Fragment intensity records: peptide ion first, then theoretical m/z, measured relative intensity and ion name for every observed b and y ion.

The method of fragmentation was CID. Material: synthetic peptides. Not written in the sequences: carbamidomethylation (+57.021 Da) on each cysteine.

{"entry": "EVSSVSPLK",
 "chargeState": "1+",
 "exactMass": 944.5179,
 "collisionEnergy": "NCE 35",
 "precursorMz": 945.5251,
 "mzs": [316.150, 357.250, 403.182, 444.282, 502.251, 543.350, 589.283, 630.382, 686.336, 717.414, 799.420, 816.483],
 "intensities": [5, 100, 2, 93, 5, 14, 5, 24, 3, 50, 8, 24],
 "annotation": ["b3", "y3", "b4", "y4", "b5", "y5", "b6", "y6", "b7", "y7", "b8", "y8"]}

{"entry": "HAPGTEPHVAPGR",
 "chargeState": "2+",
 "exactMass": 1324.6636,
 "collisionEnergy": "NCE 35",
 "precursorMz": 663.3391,
 "mzs": [209.103, 232.140, 306.156, 329.193, 345.664, 363.178, 367.209, 400.230, 414.193, 464.225, 482.254, 499.246, 499.299, 510.765, 559.291, 593.268, 594.810, 636.358, 690.321, 733.410, 827.379, 862.453, 926.448, 963.501, 997.485, 1020.522, 1094.538, 1117.575, 1151.559, 1188.612],
 "intensities": [15, 1, 1, 4, 1, 1, 1, 6, 1, 1, 1, 2, 2, 1, 90, 8, 16, 2, 1, 15, 1, 2, 6, 1, 5, 2, 1, 100, 1, 1],
 "annotation": ["b2", "y2", "b3", "y3", "b7(2+)", "b4", "y7(2+)", "y4", "b8(2+)", "b5", "y9(2+)", "b10(2+)", "y5", "y10(2+)", "y11(2+)", "b6", "y12(2+)", "y6", "b7", "y7", "b8", "y8", "b9", "y9", "b10", "y10", "b11", "y11", "b12", "y12"]}

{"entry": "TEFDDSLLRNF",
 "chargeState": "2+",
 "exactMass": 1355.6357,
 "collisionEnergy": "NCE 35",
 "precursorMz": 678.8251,
 "mzs": [231.098, 280.129, 375.219, 378.166, 432.732, 436.230, 490.246, 493.193, 539.264, 549.314, 563.780, 596.286, 608.220, 628.301, 662.398, 695.252, 749.430, 808.336, 864.457, 921.420, 979.484, 1077.521, 1126.553, 1191.564, 1255.595],
 "intensities": [33, 29, 1, 16, 1, 100, 1, 12, 22, 68, 40, 73, 21, 3, 22, 5, 28, 18, 22, 28, 34, 82, 79, 7, 1],
 "annotation": ["b2", "y2", "y6(2+)", "b3", "y7(2+)", "y3", "y8(2+)", "b4", "b9(2+)", "y4", "y9(2+)", "b10(2+)", "b5", "y10(2+)", "y5", "b6", "y6", "b7", "y7", "b8", "y8", "b9", "y9", "b10", "y10"]}

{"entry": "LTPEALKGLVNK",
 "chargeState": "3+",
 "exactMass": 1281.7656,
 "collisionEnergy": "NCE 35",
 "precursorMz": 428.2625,
 "mzs": [131.081, 147.113, 215.139, 237.158, 261.156, 265.668, 312.192, 329.716, 360.224, 377.229, 386.258, 405.740, 421.777, 441.234, 473.308, 486.298, 512.271, 530.330, 534.824, 568.837, 585.348, 625.356, 658.425, 753.451, 771.509, 810.472, 842.546, 923.556, 971.588],
 "intensities": [1, 1, 12, 1, 1, 1, 1, 1, 1, 1, 1, 1, 1, 1, 1, 1, 1, 1, 100, 1, 2, 1, 1, 1, 1, 1, 1, 1, 1],
 "annotation": ["y2(2+)", "y1", "b2", "y4(2+)", "y2", "y5(2+)", "b3", "y6(2+)", "y3", "b7(2+)", "y7(2+)", "b8(2+)", "y8(2+)", "b4", "y4", "y9(2+)", "b5", "y5", "y10(2+)", "b11(2+)", "y11(2+)", "b6", "y6", "b7", "y7", "b8", "y8", "b9", "y9"]}

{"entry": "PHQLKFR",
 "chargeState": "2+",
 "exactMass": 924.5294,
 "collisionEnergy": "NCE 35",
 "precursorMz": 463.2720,
 "mzs": [175.119, 235.119, 282.187, 322.187, 346.216, 363.178, 376.216, 414.746, 450.282, 476.262, 563.366, 604.357, 691.425, 751.425, 828.484],
 "intensities": [5, 68, 1, 9, 2, 11, 1, 93, 9, 4, 27, 3, 100, 3, 4],
 "annotation": ["y1", "b2", "y4(2+)", "y2", "y5(2+)", "b3", "b6(2+)", "y6(2+)", "y3", "b4", "y4", "b5", "y5", "b6", "y6"]}

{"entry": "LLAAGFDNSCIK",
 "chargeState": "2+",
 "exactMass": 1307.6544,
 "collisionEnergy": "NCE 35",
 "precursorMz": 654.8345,
 "mzs": [227.175, 260.197, 298.213, 369.250, 420.228, 426.271, 442.203, 470.713, 506.232, 507.260, 541.750, 573.340, 598.292, 621.302, 688.366, 736.329, 802.409, 883.398, 889.441, 940.419, 1011.456, 1049.472, 1082.494, 1162.556, 1195.578],
 "intensities": [24, 2, 19, 13, 6, 9, 1, 3, 5, 9, 70, 15, 11, 11, 6, 38, 4, 34, 3, 100, 51, 3, 70, 12, 1],
 "annotation": ["b2", "y2", "b3", "b4", "y3", "b5", "y7(2+)", "y8(2+)", "y9(2+)", "y4", "y10(2+)", "b6", "y11(2+)", "y5", "b7", "y6", "b8", "y7", "b9", "y8", "y9", "b10", "y10", "b11", "y11"]}

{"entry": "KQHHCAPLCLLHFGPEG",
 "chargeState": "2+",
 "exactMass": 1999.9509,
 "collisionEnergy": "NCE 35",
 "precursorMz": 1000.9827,
 "mzs": [302.135, 359.156, 394.220, 435.229, 506.225, 515.245, 531.279, 566.761, 620.313, 623.303, 643.283, 679.845, 691.309, 735.847, 748.374, 756.367, 762.346, 804.377, 821.908, 850.419, 859.399, 869.452, 872.906, 898.945, 936.935, 963.467, 972.483, 1029.482, 1132.514, 1142.566, 1239.619, 1245.598, 1310.656, 1358.682, 1470.687, 1495.741, 1607.746, 1642.809, 1699.831, 1744.805, 1796.884, 1872.863],
 "intensities": [9, 11, 10, 1, 24, 2, 13, 4, 8, 6, 56, 16, 23, 10, 44, 20, 42, 39, 94, 56, 6, 20, 100, 16, 56, 95, 41, 17, 9, 6, 85, 22, 43, 72, 42, 45, 40, 8, 4, 8, 1, 1],
 "annotation": ["y3", "y4", "b3", "y8(2+)", "y5", "y9(2+)", "b4", "b9(2+)", "y11(2+)", "b10(2+)", "y6", "b11(2+)", "b5", "y13(2+)", "b12(2+)", "y7", "b6", "y14(2+)", "b13(2+)", "b14(2+)", "b7", "y8", "y15(2+)", "b15(2+)", "y16(2+)", "b16(2+)", "b8", "y9", "b9", "y10", "y11", "b10", "y12", "b11", "y13", "b12", "y14", "b13", "b14", "y15", "b15", "y16"]}

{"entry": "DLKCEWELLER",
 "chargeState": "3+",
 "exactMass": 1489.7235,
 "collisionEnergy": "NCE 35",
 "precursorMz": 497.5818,
 "mzs": [175.119, 179.110, 209.126, 229.118, 259.126, 265.668, 304.162, 323.647, 330.190, 357.213, 417.246, 423.229, 481.208, 517.244, 530.330, 537.750, 567.766, 594.292, 631.814, 646.286, 658.813, 659.372, 688.356, 832.366, 845.452, 961.408, 974.494, 1074.492, 1134.525, 1187.577],
 "intensities": [4, 1, 1, 8, 1, 13, 27, 1, 5, 2, 100, 9, 87, 1, 70, 58, 3, 22, 26, 8, 3, 35, 1, 11, 2, 12, 1, 3, 1, 1],
 "annotation": ["y1", "b3(2+)", "y3(2+)", "b2", "b4(2+)", "y4(2+)", "y2", "b5(2+)", "y5(2+)", "b3", "y3", "y6(2+)", "b7(2+)", "b4", "y4", "b8(2+)", "y8(2+)", "b9(2+)", "y9(2+)", "b5", "b10(2+)", "y5", "y10(2+)", "b6", "y6", "b7", "y7", "b8", "y8", "b9"]}

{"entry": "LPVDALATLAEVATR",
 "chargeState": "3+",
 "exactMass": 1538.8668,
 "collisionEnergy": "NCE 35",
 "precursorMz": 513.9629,
 "mzs": [174.106, 175.119, 211.144, 223.640, 276.167, 288.161, 310.213, 323.680, 347.204, 380.222, 425.239, 430.745, 446.272, 466.264, 496.277, 522.806, 558.325, 575.315, 609.361, 646.352, 665.372, 680.398, 713.899, 759.436, 781.445, 860.484, 894.529, 965.567, 1094.609],
 "intensities": [1, 18, 2, 3, 54, 8, 1, 23, 100, 9, 6, 5, 79, 5, 33, 1, 4, 97, 10, 65, 2, 11, 8, 5, 25, 1, 34, 10, 27],
 "annotation": ["y3(2+)", "y1", "b2", "y4(2+)", "y2", "y5(2+)", "b3", "y6(2+)", "y3", "y7(2+)", "b4", "y8(2+)", "y4", "y9(2+)", "b5", "y10(2+)", "y11(2+)", "y5", "b6", "y6", "y13(2+)", "b7", "y14(2+)", "y7", "b8", "y8", "b9", "b10", "b11"]}

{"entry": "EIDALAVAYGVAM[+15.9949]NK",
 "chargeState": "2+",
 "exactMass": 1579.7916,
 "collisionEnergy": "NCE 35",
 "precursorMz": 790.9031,
 "mzs": [243.134, 261.156, 358.161, 408.191, 429.198, 479.228, 542.282, 578.297, 612.326, 613.319, 635.318, 669.840, 712.388, 726.382, 783.425, 798.381, 869.419, 946.488, 968.487, 1003.509, 1039.524, 1102.578, 1152.608, 1173.615, 1223.645, 1320.650, 1338.672, 1434.693],
 "intensities": [1, 8, 1, 42, 9, 47, 12, 27, 1, 26, 98, 3, 57, 2, 12, 47, 100, 67, 48, 21, 47, 45, 8, 44, 3, 19, 4, 4],
 "annotation": ["b2", "y2", "b3", "y3", "b4", "y4", "b5", "y5", "y12(2+)", "b6", "y6", "y13(2+)", "b7", "y14(2+)", "b8", "y7", "y8", "b9", "y9", "b10", "y10", "b11", "y11", "b12", "y12", "b13", "y13", "b14"]}

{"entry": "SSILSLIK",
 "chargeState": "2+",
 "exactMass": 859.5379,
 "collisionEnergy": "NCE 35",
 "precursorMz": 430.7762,
 "mzs": [147.113, 175.071, 260.197, 287.202, 288.155, 343.744, 373.281, 387.260, 401.239, 460.313, 488.271, 573.397, 601.356, 686.481, 714.440, 773.513],
 "intensities": [15, 26, 7, 1, 15, 28, 8, 7, 18, 40, 3, 88, 4, 100, 11, 5],
 "annotation": ["y1", "b2", "y2", "y5(2+)", "b3", "y6(2+)", "y3", "y7(2+)", "b4", "y4", "b5", "y5", "b6", "y6", "b7", "y7"]}

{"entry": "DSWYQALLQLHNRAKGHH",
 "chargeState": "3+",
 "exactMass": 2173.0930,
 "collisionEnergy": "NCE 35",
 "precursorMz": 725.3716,
 "mzs": [203.066, 275.148, 293.136, 350.157, 353.199, 389.146, 410.220, 478.252, 478.750, 535.292, 549.289, 552.209, 599.321, 655.863, 680.267, 705.390, 712.405, 735.362, 747.924, 751.305, 811.953, 813.413, 819.433, 848.931, 864.389, 893.485, 912.979, 941.490, 956.492, 977.473, 986.524, 1010.019, 1030.040, 1069.576, 1105.531, 1197.635, 1218.615, 1310.719, 1355.674, 1469.717, 1494.840, 1625.818, 1696.855],
 "intensities": [1, 3, 1, 6, 4, 10, 6, 13, 13, 11, 4, 10, 21, 31, 22, 23, 43, 5, 42, 9, 100, 16, 10, 8, 9, 71, 8, 5, 6, 8, 24, 69, 2, 2, 1, 1, 2, 1, 2, 1, 1, 1, 1],
 "annotation": ["b2", "y5(2+)", "y2", "y3", "y6(2+)", "b3", "y7(2+)", "y4", "y8(2+)", "y9(2+)", "y5", "b4", "y10(2+)", "y11(2+)", "b5", "y6", "y12(2+)", "b12(2+)", "y13(2+)", "b6", "y14(2+)", "b13(2+)", "y7", "b14(2+)", "b7", "y15(2+)", "b15(2+)", "b16(2+)", "y8", "b8", "y16(2+)", "b17(2+)", "y17(2+)", "y9", "b9", "y10", "b10", "y11", "b11", "b12", "y13", "b13", "b14"]}

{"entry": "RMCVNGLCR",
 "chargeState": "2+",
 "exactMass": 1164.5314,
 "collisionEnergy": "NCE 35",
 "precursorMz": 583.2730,
 "mzs": [175.119, 253.131, 274.128, 288.149, 310.153, 331.149, 335.150, 359.660, 359.687, 416.202, 448.180, 448.234, 496.217, 505.222, 505.255, 547.248, 619.298, 661.291, 718.312, 718.366, 831.396, 878.397, 991.427, 1009.438],
 "intensities": [25, 14, 100, 3, 2, 5, 6, 2, 2, 8, 7, 7, 9, 38, 38, 25, 17, 25, 49, 49, 84, 23, 48, 61],
 "annotation": ["y1", "y4(2+)", "b4(2+)", "b2", "y5(2+)", "b5(2+)", "y2", "b6(2+)", "y6(2+)", "b7(2+)", "b3", "y3", "b8(2+)", "y8(2+)", "y4", "b4", "y5", "b5", "b6", "y6", "b7", "y7", "b8", "y8"]}

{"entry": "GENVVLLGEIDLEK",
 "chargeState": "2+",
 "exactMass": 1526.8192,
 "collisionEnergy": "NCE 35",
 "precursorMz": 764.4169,
 "mzs": [276.155, 301.114, 389.239, 400.183, 402.211, 499.251, 504.266, 612.335, 617.350, 671.385, 725.419, 746.393, 782.441, 803.415, 911.483, 916.499, 1024.567, 1029.583, 1128.651, 1139.594, 1227.719, 1252.678, 1341.762, 1381.721],
 "intensities": [1, 2, 3, 7, 1, 11, 15, 13, 7, 1, 57, 14, 8, 100, 6, 28, 10, 34, 23, 5, 2, 4, 1, 8],
 "annotation": ["y2", "b3", "y3", "b4", "y7(2+)", "b5", "y4", "b6", "y5", "y12(2+)", "b7", "y6", "b8", "y7", "b9", "y8", "b10", "y9", "y10", "b11", "y11", "b12", "y12", "b13"]}